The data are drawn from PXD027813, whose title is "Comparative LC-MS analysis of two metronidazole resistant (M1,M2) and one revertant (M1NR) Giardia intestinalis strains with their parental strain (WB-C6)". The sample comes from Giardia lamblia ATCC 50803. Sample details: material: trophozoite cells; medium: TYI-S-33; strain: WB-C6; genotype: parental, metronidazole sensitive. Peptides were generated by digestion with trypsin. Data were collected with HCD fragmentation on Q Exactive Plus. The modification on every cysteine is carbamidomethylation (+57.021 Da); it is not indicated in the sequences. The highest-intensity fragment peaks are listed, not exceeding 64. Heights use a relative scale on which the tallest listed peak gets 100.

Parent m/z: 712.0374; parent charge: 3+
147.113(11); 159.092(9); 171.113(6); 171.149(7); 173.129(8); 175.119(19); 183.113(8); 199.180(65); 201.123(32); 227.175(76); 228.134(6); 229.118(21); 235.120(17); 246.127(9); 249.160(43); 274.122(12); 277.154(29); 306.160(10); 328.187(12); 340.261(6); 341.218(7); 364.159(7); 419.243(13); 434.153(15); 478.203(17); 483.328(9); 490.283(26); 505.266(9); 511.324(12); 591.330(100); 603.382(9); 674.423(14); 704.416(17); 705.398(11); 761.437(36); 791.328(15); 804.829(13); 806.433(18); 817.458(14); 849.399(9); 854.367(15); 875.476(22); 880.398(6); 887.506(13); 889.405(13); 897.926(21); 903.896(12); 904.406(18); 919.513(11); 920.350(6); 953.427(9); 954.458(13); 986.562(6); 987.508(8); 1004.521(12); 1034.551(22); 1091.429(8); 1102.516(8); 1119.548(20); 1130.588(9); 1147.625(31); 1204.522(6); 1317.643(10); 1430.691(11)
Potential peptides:
#1 ILIPHENPTDENGITALMR 99%
Mods: none | Precursor error: +0.7 ppm | Cleavages seen: 14 of 18
Assignments:
mz,ion
591.330,y5
227.175,b2
199.180,a2
761.437,y7
490.283,y4
875.476,y8
897.926,y16²⁺
1119.548,y10
175.119,y1
235.120,int. PH
478.203,int. PHEN
704.416,y6
817.458,b7
954.458,y17²⁺
889.405,y16-NH3²⁺
419.243,y3
1004.521,y9
1430.691,b13
306.160,y2
1317.643,y12
849.399,y15²⁺
1130.588,b10
1102.516,y10-NH3
364.159,int. PHE
340.261,b3
171.113,int. GI